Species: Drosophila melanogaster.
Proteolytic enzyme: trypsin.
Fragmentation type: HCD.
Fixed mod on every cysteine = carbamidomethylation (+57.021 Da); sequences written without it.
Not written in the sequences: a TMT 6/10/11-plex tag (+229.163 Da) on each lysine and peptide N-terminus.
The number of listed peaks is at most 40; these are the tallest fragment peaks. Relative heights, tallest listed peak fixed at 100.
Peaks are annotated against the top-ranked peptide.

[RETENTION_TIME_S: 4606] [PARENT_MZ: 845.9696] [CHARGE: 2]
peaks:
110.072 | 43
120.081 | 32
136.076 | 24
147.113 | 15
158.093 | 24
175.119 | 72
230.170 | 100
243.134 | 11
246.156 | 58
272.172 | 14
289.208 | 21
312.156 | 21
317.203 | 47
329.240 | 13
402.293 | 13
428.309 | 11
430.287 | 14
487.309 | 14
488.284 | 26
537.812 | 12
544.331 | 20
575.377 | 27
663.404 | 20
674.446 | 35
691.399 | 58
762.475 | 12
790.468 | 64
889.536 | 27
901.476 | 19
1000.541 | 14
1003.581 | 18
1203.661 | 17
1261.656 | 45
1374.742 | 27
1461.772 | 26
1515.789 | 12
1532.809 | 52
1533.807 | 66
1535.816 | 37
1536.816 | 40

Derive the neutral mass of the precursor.
Using (m/z − 1.00728) × 2, the mass is 1689.925 Da.

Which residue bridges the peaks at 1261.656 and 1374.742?
The residue matching the gap of 113.086 is leucine or isoleucine (L/I), residue mass 113.084.

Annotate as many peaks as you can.
175.12	y1 +R
246.16	y2 +A
488.28	y4 +LE
901.48	y8
1000.54	y9 +V
1261.66	y12 +GGF
1374.74	y13 +L
317.20	b1 +S
430.29	b2 +L
487.31	b3 +G
544.33	b4 +G
691.40	b5 +F
790.47	b6 +V
889.54	b7 +V
1003.58	b8 +N
1203.66	b10 +AE
158.09	y1-NH3
289.21	a1
402.29	a2
663.40	a5
762.48	a6
243.13	internal-EL
120.08	imm(F)
230.17	whole tag

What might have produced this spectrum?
{"SLGGFVVNAELEAR": "99%"}